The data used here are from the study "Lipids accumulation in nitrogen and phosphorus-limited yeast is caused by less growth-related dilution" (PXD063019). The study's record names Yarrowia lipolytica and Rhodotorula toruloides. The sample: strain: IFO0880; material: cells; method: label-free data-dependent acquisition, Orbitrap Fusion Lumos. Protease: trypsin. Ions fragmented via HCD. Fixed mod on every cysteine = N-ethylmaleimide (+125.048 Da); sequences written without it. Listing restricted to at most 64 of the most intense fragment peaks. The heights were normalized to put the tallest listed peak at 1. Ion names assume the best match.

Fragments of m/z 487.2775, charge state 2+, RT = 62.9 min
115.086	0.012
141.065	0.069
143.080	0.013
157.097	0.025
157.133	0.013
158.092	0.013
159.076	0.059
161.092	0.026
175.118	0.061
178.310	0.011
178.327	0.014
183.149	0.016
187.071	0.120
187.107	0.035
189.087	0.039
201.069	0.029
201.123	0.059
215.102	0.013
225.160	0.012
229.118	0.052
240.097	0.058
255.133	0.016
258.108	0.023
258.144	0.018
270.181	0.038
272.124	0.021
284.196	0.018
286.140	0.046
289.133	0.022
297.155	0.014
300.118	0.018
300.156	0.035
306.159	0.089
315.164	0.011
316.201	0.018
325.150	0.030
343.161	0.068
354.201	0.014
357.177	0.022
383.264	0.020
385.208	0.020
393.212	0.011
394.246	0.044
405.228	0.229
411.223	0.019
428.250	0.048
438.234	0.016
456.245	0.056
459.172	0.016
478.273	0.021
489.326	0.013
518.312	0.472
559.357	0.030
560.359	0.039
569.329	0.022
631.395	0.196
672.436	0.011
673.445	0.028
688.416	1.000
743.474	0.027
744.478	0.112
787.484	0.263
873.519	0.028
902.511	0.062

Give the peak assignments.
157.10 (internal-VG) | 158.09 (y1-NH3+) | 159.08 (a2+) | 175.12 (y1+) | 187.07 (b2+) | 187.11 (internal-DV-CO) | 215.10 (internal-DV) | 258.14 (a3+) | 270.18 (internal-VGL) | 272.12 (internal-DVG) | 284.20 (internal-GLL) | 286.14 (b3+) | 289.13 (y2-NH3+) | 306.16 (y2+) | 315.16 (a4+) | 316.20 (y5++) | 325.15 (b4-H2O+) | 343.16 (b4+) | 383.26 (internal-VGLL) | 385.21 (internal-DVGL) | 394.25 (y7++) | 405.23 (y3+) | 428.25 (a5+) | 438.23 (b5-H2O+) | 456.25 (b5+) | 478.27 (parent-H2O++) | 518.31 (y4+) | 569.33 (b6+) | 631.40 (y5+) | 688.42 (y6+) | 787.48 (y7+) | 902.51 (y8+)

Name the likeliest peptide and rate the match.
#1 ADVGLLVMR - 99%
Likely interfering peptide: VEALALSIR (2+), giving 229.12 (b2+) | 300.16 (b3+) | 559.36 (y5+) | 672.44 (y6+) | 743.47 (y7+)